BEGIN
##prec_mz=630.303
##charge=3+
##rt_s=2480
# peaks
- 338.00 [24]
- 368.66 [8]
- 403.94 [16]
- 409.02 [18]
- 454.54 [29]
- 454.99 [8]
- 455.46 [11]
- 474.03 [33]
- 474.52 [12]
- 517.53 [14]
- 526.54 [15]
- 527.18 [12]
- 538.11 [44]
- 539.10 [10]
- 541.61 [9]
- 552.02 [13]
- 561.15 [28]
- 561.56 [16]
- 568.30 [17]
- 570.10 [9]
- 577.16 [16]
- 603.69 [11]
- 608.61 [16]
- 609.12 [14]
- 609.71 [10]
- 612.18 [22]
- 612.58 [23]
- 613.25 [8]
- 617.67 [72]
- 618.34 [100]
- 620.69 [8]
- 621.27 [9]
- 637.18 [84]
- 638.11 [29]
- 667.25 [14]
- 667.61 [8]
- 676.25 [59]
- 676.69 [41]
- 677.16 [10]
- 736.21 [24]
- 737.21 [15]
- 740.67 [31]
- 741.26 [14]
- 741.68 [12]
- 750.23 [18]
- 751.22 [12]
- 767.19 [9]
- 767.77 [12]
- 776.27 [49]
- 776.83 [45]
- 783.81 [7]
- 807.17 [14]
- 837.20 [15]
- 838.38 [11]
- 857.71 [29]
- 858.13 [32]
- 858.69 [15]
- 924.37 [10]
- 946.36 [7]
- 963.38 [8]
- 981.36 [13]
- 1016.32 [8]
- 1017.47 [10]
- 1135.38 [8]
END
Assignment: HANPC[Carbamidomethyl]GVATGSSLVEAYR, probability 0.99
Chemical formula: C79H125N25O27S | Monoisotopic mass: 1887.8897 Da | Stretches of unproven order: H1-N3, P4-V7
Ions assigned:
  637.18 y5
  617.67 b13-H2O++ or y12-H2O++
  676.25 b14++
  776.27 b16++
  538.11 y4
  474.03 b10-H2O++
  858.13 b17++
  740.67 b15++
  454.54 b9++
  638.11 y5 isotope
  561.15 b12-H2O++
  736.21 b7
  338.00 y2
  750.23 y6
  409.02 y3
  577.16 y11++
  526.54 b11++
  837.20 y7
  737.21 b7 isotope
  667.25 b14-H2O++
  609.12 a6
  807.17 b8
  981.36 y9
  539.10 y4 isotope
  924.37 y8
  767.19 b16-H2O++
  570.10 b12++
  541.61 y10++
  1135.38 y11-H2O
  368.66 b7++
  783.81 y15++

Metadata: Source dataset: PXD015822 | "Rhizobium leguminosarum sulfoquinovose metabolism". organism=Rhizobium cf. leguminosarum. Sample conditions: material: whole cell lysate; treatment: sulfoquinovose. Digested with trypsin. The instrument in this experiment was LTQ Orbitrap Elite; ions were fragmented by CID. The fragment scans are low resolution (about ±0.5 m/z).